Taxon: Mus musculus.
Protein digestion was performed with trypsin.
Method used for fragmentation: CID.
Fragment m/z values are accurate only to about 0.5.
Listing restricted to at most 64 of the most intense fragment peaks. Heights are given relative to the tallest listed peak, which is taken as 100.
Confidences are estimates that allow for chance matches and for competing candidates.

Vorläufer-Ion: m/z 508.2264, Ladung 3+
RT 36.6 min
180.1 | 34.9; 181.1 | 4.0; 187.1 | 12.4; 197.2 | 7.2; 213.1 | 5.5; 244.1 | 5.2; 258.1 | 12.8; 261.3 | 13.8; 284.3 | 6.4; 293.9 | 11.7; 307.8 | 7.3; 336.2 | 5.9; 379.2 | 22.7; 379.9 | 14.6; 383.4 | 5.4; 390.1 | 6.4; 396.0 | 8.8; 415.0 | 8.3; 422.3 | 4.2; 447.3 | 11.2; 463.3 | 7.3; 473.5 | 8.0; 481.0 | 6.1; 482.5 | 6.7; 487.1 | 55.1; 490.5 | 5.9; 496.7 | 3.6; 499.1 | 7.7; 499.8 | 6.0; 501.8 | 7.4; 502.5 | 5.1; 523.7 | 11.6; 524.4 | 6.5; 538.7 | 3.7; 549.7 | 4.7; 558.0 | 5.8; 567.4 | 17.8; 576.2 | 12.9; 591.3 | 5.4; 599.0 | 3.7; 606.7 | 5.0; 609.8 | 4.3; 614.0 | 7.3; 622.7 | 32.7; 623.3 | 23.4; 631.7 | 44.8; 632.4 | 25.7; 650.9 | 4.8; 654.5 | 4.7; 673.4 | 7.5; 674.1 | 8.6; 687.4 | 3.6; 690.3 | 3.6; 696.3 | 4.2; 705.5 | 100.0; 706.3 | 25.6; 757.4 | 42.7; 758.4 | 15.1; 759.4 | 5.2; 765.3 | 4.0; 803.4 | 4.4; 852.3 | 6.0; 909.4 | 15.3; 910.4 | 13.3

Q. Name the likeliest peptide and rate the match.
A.
1. LM(+15.99)ESHGFEEYMK(+6.02) | 0.99

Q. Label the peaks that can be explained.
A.
- y5 or y11^2, 705.5
- y10^2, 631.7
- y9^2, 567.4
- y7, 909.4
- b2, 261.3
- y4, 576.2
- y8^2, 523.7
- y3, 447.3
- y2, 284.3
- b3, 390.1
- y6, 852.3
- b6^2, 336.2
- y5-H2O, 687.4

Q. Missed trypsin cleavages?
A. No.